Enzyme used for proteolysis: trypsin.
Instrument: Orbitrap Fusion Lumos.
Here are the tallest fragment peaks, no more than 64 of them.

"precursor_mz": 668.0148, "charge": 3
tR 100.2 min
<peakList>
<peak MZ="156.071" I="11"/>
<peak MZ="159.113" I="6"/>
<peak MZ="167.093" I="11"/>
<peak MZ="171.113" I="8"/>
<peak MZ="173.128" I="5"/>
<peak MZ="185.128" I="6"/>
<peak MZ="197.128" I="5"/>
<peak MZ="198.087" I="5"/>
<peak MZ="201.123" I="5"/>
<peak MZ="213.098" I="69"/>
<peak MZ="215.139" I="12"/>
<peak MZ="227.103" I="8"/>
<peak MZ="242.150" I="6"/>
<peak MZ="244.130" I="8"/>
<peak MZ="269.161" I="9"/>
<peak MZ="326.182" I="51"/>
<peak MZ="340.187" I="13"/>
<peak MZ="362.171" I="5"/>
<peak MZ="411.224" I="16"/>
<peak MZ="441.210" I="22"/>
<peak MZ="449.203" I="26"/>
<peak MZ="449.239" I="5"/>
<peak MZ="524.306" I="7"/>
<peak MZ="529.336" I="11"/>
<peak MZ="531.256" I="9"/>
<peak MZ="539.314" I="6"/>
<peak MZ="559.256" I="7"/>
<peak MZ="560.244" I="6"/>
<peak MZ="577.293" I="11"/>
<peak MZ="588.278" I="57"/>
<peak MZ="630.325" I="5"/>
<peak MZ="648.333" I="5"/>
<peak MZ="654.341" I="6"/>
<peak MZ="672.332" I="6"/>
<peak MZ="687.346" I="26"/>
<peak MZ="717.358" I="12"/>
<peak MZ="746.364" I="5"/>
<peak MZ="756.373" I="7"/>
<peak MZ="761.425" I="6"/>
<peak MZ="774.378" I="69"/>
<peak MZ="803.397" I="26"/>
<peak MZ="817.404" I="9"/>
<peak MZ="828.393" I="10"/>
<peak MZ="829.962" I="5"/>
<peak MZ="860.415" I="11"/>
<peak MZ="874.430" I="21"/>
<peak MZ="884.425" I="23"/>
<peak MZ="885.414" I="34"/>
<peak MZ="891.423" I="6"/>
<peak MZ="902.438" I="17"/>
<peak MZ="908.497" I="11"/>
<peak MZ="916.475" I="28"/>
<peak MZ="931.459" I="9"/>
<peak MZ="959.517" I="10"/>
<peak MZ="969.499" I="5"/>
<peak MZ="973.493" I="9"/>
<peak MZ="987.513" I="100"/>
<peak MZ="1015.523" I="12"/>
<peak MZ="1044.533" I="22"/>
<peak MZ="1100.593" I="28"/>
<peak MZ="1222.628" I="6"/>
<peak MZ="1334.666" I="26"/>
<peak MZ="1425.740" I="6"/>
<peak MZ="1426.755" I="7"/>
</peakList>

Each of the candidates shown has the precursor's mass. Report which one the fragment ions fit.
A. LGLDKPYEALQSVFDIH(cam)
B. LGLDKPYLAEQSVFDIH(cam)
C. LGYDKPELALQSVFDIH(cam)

Candidate C.

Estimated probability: 90%
Marked peaks:
b2: 171.113
int(LA): 185.128
y1: 213.098
int(PE): 227.103
int(LQ): 242.150
int(DK): 244.130
y2: 326.182
int(PEL): 340.187
int(VFD): 362.171
int(PELA): 411.224
y3: 441.210
b4: 449.203
int(PELAL): 524.306
b5: 577.293
y4: 588.278
y5: 687.346
y6-18: 756.373
y6: 774.378
b7: 803.397
y7-18: 884.425
y7-17: 885.414
y7: 902.438
b8: 916.475
a9: 959.517
b9-18: 969.499
b9: 987.513
y8: 1015.523
b10: 1100.593
y12: 1425.740
y12 iso1: 1426.755